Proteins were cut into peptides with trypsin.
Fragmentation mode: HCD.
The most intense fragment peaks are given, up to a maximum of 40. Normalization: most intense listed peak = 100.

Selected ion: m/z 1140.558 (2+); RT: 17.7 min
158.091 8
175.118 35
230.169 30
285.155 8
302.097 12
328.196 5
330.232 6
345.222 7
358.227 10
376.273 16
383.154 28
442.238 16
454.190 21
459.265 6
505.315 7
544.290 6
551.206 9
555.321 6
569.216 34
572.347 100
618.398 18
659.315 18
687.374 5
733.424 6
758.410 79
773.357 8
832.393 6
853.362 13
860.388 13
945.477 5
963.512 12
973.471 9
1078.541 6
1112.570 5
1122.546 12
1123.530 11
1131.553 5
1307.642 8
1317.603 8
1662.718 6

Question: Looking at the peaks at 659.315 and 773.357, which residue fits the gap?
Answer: The match is asparagine (N): gap 114.042, residue mass 114.043.

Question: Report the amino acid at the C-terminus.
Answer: Lysine [K].

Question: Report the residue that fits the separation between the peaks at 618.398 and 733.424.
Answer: Gap 115.026: aspartate (D), residue mass 115.027.

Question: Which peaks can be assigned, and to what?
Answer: y1 376.273, y2 505.315, y3 618.398, y4 733.424, y6 963.512, y7 1078.541, y9 1307.642, b1 358.227, b3 544.290, b4 659.315, b5 773.357, b6 860.388, b7 973.471, b10 1317.603, b13 1662.718, a1 330.232, a6 832.393, a7 945.477, parent-H2O^2+ 1131.553, internal GED 302.097, tag ion 230.169

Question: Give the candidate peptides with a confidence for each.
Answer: (tmt)-QGEDNSITQDTEDLEK(tmt)
Match probability: 99%